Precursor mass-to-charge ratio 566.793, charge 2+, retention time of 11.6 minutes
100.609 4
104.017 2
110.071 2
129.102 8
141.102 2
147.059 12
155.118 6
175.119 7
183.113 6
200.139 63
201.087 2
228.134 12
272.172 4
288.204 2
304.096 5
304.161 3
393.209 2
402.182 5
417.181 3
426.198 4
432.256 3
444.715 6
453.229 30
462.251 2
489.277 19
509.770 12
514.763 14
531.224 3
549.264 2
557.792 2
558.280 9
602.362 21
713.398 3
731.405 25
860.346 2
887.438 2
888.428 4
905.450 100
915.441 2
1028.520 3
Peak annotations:
ion	m/z
y1	175.119
y2	304.161
y3	432.256
y4	489.277
y5	602.362
y6	731.405
y7	905.450
y7(2+)	453.229
y8(2+)	509.770
b2	228.134
b3	402.182
b4	531.224
y6-H2O	713.398
y7-H2O	887.438
y7-NH3	888.428
y7-NH3(2+)	444.715
a2	200.139
p-H2O(2+)	557.792
p-NH3(2+)	558.280
C[Propionamide]E internal	304.096
IC[Propionamide]E internal	417.181
Top hit: NIC[Propionamide]EIGKER (good, 90%)
PTMs: propionamide on C3; Share of listed intensity explained: 81%; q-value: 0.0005; From protein: site-specific DNA-methyltransferase (adenine-specific) (Amuc_1521, B2ULF5); Location: 470-478; Measured neutral mass: 1131.571 Da; Order not fixed by the main ion series: none

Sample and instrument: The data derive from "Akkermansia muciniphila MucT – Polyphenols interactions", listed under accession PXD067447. Source organism: Akkermansia muciniphila ATCC BAA-835. Conditions of this sample: strain: MucT (ATCC BAA-835); material: cells; medium: basal medium; treatment: vehicle control; time: 12 h. Proteins were cut into peptides with trypsin. Acquisition details: instrument Orbitrap Exploris 480, fragmentation HCD.